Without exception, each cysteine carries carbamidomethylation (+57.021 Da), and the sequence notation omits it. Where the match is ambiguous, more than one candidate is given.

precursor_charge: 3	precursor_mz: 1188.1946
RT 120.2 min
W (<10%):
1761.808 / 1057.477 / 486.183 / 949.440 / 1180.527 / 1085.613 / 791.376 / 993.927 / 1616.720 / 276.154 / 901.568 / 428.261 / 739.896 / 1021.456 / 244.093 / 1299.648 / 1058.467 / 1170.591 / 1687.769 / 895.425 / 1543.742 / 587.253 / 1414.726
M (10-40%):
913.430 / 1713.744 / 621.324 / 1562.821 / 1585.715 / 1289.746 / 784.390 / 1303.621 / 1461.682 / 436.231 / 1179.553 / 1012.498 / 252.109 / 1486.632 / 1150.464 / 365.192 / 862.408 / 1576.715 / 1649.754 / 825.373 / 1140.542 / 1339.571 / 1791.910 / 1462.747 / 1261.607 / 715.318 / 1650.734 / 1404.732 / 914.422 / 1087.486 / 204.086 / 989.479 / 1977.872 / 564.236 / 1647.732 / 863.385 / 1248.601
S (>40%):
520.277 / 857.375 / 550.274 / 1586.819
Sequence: (carb)-AHIANPSGASTECFVTDNADGTYQVEYTPFEK
Confidence: near certain
Mods: carbamylation on the N-terminus
Precursor mass error: -0.3 ppm
Explained intensity: 52%
Source protein: Filamin-B (FLNB, O75369)
Taxon: Homo sapiens
Neutral mass: 3561.562 Da
Order not fixed by the main ion series: A1-H2, P6-G8, T11-E12, T16-D17, G21-T22, P29-F30, E31-K32
Annotation: 276.154 y2; 520.277 y4; 621.324 y5; 784.390 y6; 913.430 y7; 1012.498 y8; 1140.542 y9; 1303.621 y10; 1461.682 y12; 1576.715 y13; 1647.732 y14; 1761.808 y15; 1977.872 y17; 252.109 b2; 365.192 b3; 436.231 b4; 550.274 b5; 791.376 b8; 862.408 b9; 949.440 b10; 1179.553 b12; 1339.571 b13; 1486.632 b14; 1585.715 b15; 993.927 b19 2+; 895.425 y7-H2O; 244.093 int. ADG

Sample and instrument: Sample from Homo sapiens. Sample details: run type: fraction series; material: cell lysate tryptic digest; method: 2D SCX-RP UHPLC-MS/MS, long gradients; fraction: SCX 10 mM salt step. The sample was digested using trypsin. How were the ions fragmented? By HCD.